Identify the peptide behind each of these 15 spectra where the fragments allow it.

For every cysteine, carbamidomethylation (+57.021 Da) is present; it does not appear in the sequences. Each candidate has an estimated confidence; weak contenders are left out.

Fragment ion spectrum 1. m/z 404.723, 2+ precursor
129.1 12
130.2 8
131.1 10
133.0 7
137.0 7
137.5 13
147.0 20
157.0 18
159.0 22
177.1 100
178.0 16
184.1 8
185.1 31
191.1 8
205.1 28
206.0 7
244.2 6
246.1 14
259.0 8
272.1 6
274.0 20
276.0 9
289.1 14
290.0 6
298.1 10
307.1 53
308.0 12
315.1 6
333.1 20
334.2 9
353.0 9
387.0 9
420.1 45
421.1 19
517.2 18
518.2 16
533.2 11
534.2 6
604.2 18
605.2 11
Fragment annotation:
  147.0 y(1)
  177.1 a(2)
  205.1 b(2)
  276.0 b(3)
  289.1 y(2)-H2O
  307.1 y(2)
  420.1 y(3)
  533.2 y(4)
  604.2 y(5)
Putative peptide: GFAILCK
Estimated confidence: 0.99
PTMs: only the fixed ones | Bond coverage: 5 of 6 | From protein: Sulfotransferase (Tery_1486, Q115Q0) | Order taken from the database: G1-F2

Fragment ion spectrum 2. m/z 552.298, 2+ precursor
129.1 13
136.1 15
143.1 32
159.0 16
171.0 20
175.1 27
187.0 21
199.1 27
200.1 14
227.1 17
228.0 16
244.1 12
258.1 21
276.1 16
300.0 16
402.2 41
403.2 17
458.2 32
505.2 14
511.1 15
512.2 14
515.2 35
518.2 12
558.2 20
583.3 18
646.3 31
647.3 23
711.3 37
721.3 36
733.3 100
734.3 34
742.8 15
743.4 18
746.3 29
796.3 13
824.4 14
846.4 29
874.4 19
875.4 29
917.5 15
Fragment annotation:
  159.0 a(2)
  175.1 y(1)
  187.0 b(2)
  258.1 b(3)
  402.2 y(4)
  458.2 b(5)
  515.2 y(5)
  646.3 y(6)
  733.3 y(7)
  734.3 y(7) isotope
  846.4 y(8)
  917.5 y(9)
Putative peptide: ADALSMIGVAR
Estimated confidence: 0.99
PTMs: none | Bond coverage: 7 of 10 | From protein: Phenylalanine--tRNA ligase beta subunit (pheT, Q113M0) | Order taken from the database: A1-D2, G8-A10

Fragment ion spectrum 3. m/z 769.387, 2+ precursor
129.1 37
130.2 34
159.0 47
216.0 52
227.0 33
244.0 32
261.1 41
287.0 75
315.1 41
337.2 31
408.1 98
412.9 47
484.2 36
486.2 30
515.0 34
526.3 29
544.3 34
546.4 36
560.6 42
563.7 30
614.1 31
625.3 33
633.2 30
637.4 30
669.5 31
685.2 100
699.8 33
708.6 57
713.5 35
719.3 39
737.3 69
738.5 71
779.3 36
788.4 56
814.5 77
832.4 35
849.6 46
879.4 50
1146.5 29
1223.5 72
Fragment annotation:
  129.1 y(1)-H2O
  261.1 y(3)
  287.0 a(2)
  315.1 b(2)
  408.1 y(4)
  879.4 y(8)
  1223.5 y(11)
Putative peptide: WQDKTTQEIFGGK
Estimated confidence: 0.90
PTMs: none | Bond coverage: 4 of 12 | From protein: Glutathione-dependent peroxiredoxin (Tery_0162, Q11A18) | Order taken from the database: W1-Q2, D3-T5, T6-I9, G11-K13

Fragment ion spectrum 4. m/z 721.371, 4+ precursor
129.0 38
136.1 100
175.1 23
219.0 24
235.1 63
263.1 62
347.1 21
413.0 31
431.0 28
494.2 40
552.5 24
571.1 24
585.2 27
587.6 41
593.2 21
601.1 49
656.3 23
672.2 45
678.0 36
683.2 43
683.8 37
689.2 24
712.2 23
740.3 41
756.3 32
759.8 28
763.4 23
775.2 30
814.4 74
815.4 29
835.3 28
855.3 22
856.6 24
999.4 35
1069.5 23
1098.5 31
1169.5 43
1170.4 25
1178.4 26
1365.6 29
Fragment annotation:
  129.0 y(1)-H2O
  136.1 immonium Y
  235.1 a(2)
  263.1 b(2)
  585.2 y(11)^2
  678.0 b(12)^2
  683.2 y(13)^2
  759.8 b(13)^2
  814.4 y(7)
  815.4 y(7) isotope
  999.4 y(9)
  1069.5 a(9)
  1098.5 y(10)
  1169.5 y(11)
  1170.4 y(11) isotope
  1178.4 b(10)-H2O
  1365.6 y(13)
Putative peptide: VYVYEGEKEVASYPVAVGKPGWETPK
Estimated confidence: 0.90
PTMs: none | Bond coverage: 7 of 25 | From protein: ErfK/YbiS/YcfS/YnhG (Tery_2124, Q113G5) | Order taken from the database: V1-Y2, V3-S12, P14-V15, G18-K19, P20-K26

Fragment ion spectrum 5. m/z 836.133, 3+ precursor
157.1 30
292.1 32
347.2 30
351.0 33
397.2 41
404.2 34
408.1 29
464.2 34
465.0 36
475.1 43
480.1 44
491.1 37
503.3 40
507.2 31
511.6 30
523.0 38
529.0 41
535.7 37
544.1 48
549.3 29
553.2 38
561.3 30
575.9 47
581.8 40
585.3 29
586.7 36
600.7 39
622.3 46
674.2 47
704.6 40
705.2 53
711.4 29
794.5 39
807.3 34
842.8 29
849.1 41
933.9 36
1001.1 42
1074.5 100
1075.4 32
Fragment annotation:
  157.1 a(2)
  347.2 y(3)
  397.2 b(4)
  1074.5 y(10)
  1075.4 y(10) isotope
Putative peptide: SPVLQFISTLTTGSPALAYVLAEK
Estimated confidence: 0.60
Other contenders: anything else (0.40)

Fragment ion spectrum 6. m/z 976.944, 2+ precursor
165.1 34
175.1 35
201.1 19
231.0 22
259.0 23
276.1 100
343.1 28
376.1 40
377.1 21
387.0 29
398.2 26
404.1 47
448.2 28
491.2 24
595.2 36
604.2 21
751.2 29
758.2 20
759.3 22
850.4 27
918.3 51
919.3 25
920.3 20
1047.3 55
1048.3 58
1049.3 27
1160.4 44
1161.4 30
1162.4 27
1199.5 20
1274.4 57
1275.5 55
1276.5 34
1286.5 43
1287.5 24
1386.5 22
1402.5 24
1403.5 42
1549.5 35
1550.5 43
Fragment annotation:
  175.1 y(1)
  259.0 b(2)-NH3
  276.1 b(2)
  376.1 a(3)
  377.1 y(3)
  387.0 b(3)-NH3
  404.1 b(3)
  448.2 y(4)
  595.2 y(5)
  758.2 y(6)
  918.3 y(7)
  919.3 y(7) isotope
  1047.3 y(8)
  1160.4 y(9)
  1161.4 y(9) isotope
  1274.4 y(10)
  1275.5 y(10) isotope
  1402.5 y(11)
  1549.5 y(12)
  1550.5 y(12) isotope
Putative peptide: FQQFQNLECYFAMAR
Estimated confidence: 0.99
PTMs: only the fixed ones | Bond coverage: 12 of 14 | From protein: 5-methyltetrahydropteroyltriglutamate--homocysteine methyltransferase (metE, Q117R7) | Order taken from the database: F1-Q2, M13-A14

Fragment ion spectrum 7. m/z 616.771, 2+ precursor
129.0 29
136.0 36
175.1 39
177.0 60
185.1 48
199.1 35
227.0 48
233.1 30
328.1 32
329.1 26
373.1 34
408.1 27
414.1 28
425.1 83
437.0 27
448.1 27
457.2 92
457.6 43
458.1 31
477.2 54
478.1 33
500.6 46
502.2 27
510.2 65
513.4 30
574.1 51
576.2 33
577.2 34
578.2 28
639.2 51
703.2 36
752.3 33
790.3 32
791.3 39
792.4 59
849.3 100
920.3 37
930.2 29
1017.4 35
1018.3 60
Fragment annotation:
  175.1 y(1)
  177.0 a(2)
  437.0 y(3)
  448.1 y(7)-H2O^2
  457.2 y(7)^2
  502.2 a(5)
  574.1 y(4)
  703.2 y(5)
Putative peptide: GFDPLEHM[+15.9949]DR
Estimated confidence: 0.90
PTMs: oxidation on M8 | Bond coverage: 5 of 9 | From protein: 3-oxoacyl-[acyl-carrier-protein] synthase 2 (Tery_0451, Q119B4) | Order taken from the database: G1-D3, P4-L5, M8-D9

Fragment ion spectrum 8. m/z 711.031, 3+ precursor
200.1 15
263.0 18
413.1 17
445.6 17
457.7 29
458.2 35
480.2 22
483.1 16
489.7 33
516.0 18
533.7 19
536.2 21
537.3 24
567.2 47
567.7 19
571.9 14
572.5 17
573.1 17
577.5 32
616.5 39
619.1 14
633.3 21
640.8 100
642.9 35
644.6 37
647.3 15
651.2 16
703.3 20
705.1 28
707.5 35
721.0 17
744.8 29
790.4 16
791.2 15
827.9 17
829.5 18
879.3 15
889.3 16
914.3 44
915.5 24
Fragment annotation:
  457.7 y(8)^2
  480.2 b(4)
  483.1 y(4)-H2O
  567.2 b(5)
  647.3 b(6)-NH3
  705.1 p-H2O^3
  889.3 b(8)
  914.3 y(8)
  915.5 y(8) isotope
Putative peptide: TQHISPPQISQPQTSQPEK
Estimated confidence: 0.60
Other contenders: anything else (0.40)

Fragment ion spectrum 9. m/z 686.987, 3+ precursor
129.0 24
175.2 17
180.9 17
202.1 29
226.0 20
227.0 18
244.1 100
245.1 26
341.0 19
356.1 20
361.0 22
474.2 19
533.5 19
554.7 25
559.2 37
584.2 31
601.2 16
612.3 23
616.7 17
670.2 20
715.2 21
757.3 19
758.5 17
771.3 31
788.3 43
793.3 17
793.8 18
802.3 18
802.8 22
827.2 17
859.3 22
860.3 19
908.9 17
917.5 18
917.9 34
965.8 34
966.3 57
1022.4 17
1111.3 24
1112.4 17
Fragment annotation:
  180.9 y(3)^2
  226.0 b(2)
  341.0 b(3)
  474.2 y(4)
  559.2 y(9)^2
  584.2 b(5)
  616.7 y(10)^2
  793.3 b(13)^2 or y(13)-H2O^2
  802.8 y(13)^2
  827.2 b(7)
  917.9 y(15)^2
  966.3 y(16)^2
Putative peptide: KPDDQQDDRPENFLGER
Estimated confidence: 0.99
PTMs: none | Bond coverage: 9 of 16 | From protein: Uncharacterized protein (Tery_4120, Q10X96) | Order taken from the database: Q6-D7, R9-F13, G15-R17

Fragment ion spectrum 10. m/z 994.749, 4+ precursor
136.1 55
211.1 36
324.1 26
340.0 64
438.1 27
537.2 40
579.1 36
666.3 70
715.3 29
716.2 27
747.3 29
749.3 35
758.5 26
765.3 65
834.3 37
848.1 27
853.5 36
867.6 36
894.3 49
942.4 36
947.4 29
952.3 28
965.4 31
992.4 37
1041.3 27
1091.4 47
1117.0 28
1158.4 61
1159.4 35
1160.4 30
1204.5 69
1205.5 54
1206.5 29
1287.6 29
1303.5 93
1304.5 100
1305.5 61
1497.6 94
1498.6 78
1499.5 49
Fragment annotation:
  136.1 immonium Y
  579.1 y(4)
  666.3 y(5)
  747.3 y(6)-H2O
  749.3 y(12)^2
  765.3 y(6)
  894.3 y(7)
  1091.4 b(10)
  1158.4 y(9)
  1159.4 y(9) isotope
  1204.5 b(11)
  1205.5 b(11) isotope
  1287.6 y(10)
  1303.5 b(12)
  1497.6 y(12)
  1498.6 y(12) isotope
Putative peptide: VYGGIVDSHYIVPNPPENVESVLPLEYTEVSEQFR
Estimated confidence: 0.90
PTMs: none | Bond coverage: 10 of 34 | From protein: Carboxysome shell protein CcmK (ccmK, Q10WQ3) | Order taken from the database: V1-Y10, P13-L23, P24-L25, Y27-T28, E32-R35

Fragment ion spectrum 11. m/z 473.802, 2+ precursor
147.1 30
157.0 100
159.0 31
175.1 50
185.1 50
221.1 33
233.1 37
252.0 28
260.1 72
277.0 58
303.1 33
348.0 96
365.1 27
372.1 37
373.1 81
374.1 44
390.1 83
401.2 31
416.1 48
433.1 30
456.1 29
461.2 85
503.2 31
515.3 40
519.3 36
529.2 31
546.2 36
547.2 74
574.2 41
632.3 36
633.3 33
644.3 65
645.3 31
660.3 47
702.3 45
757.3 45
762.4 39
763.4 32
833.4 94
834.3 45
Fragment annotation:
  147.1 y(1)
  157.0 a(2)
  185.1 b(2)
  260.1 y(2)
  373.1 y(3)
  461.2 b(4)
  574.2 b(5)
  633.3 y(5)
  762.4 y(6)
  833.4 y(7)
  834.3 y(7) isotope
Putative peptide: IAEFILLK
Estimated confidence: 0.99
PTMs: none | Bond coverage: 7 of 7 | From protein: 2-C-methyl-D-erythritol 4-phosphate cytidylyltransferase (ispD, Q118M1) | Order taken from the database: none

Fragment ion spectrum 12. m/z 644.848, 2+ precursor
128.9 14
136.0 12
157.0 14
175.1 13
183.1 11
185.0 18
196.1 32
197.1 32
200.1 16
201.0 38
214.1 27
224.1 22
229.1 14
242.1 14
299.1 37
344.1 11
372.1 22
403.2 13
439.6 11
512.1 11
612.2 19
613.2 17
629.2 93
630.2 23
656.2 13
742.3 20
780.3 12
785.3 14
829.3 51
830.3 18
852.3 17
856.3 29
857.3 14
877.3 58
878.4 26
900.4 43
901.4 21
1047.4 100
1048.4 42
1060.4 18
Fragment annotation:
  136.0 immonium Y
  157.0 a(2)
  185.0 b(2)
  242.1 y(2)-H2O
  299.1 b(3)
  780.3 y(6)
  877.3 y(7)
  878.4 y(7) isotope
Putative peptide: IANLPNYDQLK
Estimated confidence: 0.90
PTMs: none | Bond coverage: 4 of 10 | From protein: Uncharacterized protein (Tery_2237, Q112V8) | Order taken from the database: I1-A2, N6-K11

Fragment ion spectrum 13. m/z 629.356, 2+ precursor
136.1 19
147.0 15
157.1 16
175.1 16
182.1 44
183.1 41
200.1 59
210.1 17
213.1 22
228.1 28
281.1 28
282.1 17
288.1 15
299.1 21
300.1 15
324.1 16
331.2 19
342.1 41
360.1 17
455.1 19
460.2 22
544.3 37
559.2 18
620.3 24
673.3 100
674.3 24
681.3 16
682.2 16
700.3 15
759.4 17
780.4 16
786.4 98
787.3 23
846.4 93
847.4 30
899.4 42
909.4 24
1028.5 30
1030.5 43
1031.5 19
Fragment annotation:
  147.0 y(1)
  200.1 a(2)
  210.1 b(2)-H2O
  228.1 b(2)
  281.1 b(3)-H2O
  299.1 b(3)
  331.2 y(3)
  460.2 y(4)
  559.2 y(5)
  620.3 p-H2O^2
  681.3 b(7)-H2O
  759.4 y(7)
  780.4 b(8)-H2O
  846.4 y(8)
  847.4 y(8) isotope
  909.4 b(9)-H2O
  1030.5 y(10)
  1031.5 y(10) isotope
Putative peptide: QVAISEAVELAK
Estimated confidence: 0.99
PTMs: none | Bond coverage: 8 of 11 | From protein: Transcription antitermination protein NusB (nusB, Q118A6) | Order taken from the database: Q1-V2, E6-A7, L10-A11

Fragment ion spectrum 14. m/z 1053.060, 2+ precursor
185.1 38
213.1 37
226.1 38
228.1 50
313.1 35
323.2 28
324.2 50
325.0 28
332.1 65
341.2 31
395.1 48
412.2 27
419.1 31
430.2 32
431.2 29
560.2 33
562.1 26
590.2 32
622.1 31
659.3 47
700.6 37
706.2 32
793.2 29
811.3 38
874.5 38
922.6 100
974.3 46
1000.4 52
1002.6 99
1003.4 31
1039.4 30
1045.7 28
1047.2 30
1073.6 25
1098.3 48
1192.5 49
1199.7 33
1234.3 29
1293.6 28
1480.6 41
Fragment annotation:
  228.1 b(2)
  313.1 a(3)
  323.2 b(3)-H2O
  332.1 y(4)
  341.2 b(3)
  395.1 b(4)-NH3
  412.2 b(4)
  431.2 y(5)
  560.2 y(6)
  659.3 y(7)
  1192.5 y(12)
  1293.6 y(13)
Putative peptide: QVLALTEGTGVDYVVEVGGAK
Estimated confidence: 0.90
PTMs: none | Bond coverage: 9 of 20 | From protein: Alcohol dehydrogenase, zinc-binding (Tery_0561, Q118R5) | Order taken from the database: Q1-V2, L5-G8, G10-V14, G18-K21

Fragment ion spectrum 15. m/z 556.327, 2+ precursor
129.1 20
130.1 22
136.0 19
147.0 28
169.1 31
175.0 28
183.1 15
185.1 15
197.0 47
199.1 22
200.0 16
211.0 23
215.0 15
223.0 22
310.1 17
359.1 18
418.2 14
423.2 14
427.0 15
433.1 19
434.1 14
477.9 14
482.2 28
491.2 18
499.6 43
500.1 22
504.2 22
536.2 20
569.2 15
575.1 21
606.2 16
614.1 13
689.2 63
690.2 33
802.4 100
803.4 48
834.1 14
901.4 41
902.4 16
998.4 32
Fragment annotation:
  175.0 y(1)
  183.1 a(2)
  211.0 b(2)
  310.1 b(3)
  423.2 b(4)
  499.6 y(9)^2
  504.2 y(4)
  575.1 y(5)
  689.2 y(6)
  690.2 y(6) isotope
  802.4 y(7)
  803.4 y(7) isotope
  901.4 y(8)
  902.4 y(8) isotope
  998.4 y(9)
Putative peptide: IPVINALTDR
Estimated confidence: 0.99
PTMs: none | Bond coverage: 7 of 9 | From protein: Ornithine carbamoyltransferase (Tery_1323, Q116D0) | Order taken from the database: L7-D9

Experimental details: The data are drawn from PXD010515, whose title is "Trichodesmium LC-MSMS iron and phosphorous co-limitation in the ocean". Source species: Trichodesmium erythraeum IMS101. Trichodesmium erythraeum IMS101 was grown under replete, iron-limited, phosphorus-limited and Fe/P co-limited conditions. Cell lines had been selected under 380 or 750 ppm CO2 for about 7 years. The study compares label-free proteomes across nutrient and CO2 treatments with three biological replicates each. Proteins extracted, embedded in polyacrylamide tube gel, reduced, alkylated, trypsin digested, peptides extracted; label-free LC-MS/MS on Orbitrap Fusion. Experimental condition: strain: IMS101. Digestion protease: trypsin. The instrument was Orbitrap Fusion. Expect fragment mass errors of up to 0.5 m/z.